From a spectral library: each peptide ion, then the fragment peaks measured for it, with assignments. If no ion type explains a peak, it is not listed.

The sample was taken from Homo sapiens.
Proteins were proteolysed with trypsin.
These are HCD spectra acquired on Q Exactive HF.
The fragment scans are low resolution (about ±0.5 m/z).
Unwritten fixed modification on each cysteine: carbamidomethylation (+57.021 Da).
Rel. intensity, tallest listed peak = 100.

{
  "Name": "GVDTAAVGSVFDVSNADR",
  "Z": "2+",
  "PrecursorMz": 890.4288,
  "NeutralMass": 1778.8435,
  "Mz": [1166.69,1167.58,1265.78,923.51,515.31,661.34,1337.77,1336.81,924.50,1109.67,1266.74,416.29,497.34,662.48,562.35,1022.71,175.30,776.45,272.21,1110.67,596.43,345.19],
  "RelativeIntensity": [100,73,56,38,33,28,24,23,23,19,18,17,15,11,10,10,9,9,8,8,8,7],
  "ann": ["y11","y11 M+1","y12","y8","b6","y6","y13 M+1","y13","y8 M+1","y10","y12 M+1","a5","b6-H2O","y6 M+1","y5","y9","y1","y7","b3","y10 M+1","b7-H2O","a4"]
}
Assignment confidence: near certain